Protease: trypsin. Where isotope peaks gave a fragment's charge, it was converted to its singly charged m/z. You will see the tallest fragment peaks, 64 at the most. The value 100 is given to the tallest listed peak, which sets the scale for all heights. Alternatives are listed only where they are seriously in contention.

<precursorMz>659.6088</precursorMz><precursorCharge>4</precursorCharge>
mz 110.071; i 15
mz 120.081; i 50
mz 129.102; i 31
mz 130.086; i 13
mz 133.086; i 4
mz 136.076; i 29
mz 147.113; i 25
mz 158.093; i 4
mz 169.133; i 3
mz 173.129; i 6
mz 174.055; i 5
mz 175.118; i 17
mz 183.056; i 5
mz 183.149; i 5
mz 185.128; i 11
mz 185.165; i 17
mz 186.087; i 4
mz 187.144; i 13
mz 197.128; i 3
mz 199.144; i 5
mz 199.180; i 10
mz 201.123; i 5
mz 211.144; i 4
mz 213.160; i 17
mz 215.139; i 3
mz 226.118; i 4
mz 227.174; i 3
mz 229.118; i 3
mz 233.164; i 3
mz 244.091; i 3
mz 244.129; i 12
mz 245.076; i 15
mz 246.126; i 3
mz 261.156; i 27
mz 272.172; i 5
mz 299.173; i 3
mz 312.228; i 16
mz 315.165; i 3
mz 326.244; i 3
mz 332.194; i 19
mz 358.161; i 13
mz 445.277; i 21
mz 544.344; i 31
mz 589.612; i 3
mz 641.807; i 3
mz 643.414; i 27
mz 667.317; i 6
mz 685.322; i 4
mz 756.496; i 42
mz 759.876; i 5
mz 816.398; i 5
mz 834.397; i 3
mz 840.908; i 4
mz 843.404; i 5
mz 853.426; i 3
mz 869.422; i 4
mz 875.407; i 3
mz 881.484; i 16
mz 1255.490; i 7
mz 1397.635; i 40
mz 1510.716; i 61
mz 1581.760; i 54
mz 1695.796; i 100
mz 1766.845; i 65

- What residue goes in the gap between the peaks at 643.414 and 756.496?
  The residue mass of leucine or isoleucine (L/I) is 113.084, which matches the gap of 113.082.

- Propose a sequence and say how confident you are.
  DELVHM[Oxidation]LREEELANAILVVLANK
Conf.: confident
Close rivals: none

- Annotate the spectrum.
  110.071: imm H, 129.102: y1-H2O, 130.086: y1-NH3, 147.113: y1, 158.093: int. AN-CO, 185.128: int. LA, 185.165: int. LV-CO, 186.087: int. AN, 199.144: int. VV, 199.180: int. IL-CO, 213.160: int. LV, 227.174: int. IL, 244.129: y2-NH3, 245.076: b2, 261.156: y2, 299.173: int. LAN, 312.228: int. LVV, 315.165: y3-NH3, 326.244: int. ILV, 332.194: y3, 358.161: b3, 445.277: y4, 544.344: y5, 589.612: b15^3, 643.414: y6, 756.496: y7, 875.407: b15-NH3^2, 1397.635: b11, 1510.716: b12, 1581.760: b13, 1695.796: b14, 1766.845: b15

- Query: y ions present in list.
  y1, y2, y3, y4, y5, y6 and y7.

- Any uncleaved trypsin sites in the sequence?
  The missed-cleavage count is 1, with no cut after R8.

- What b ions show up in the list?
  b2, b3, b11, b12, b13, b14 and b15.

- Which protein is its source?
  ADP-ribosylation factor-like protein 1 (LOC118263374, A0A9R0CW47, Spodoptera frugiperda), residues 104 to 126.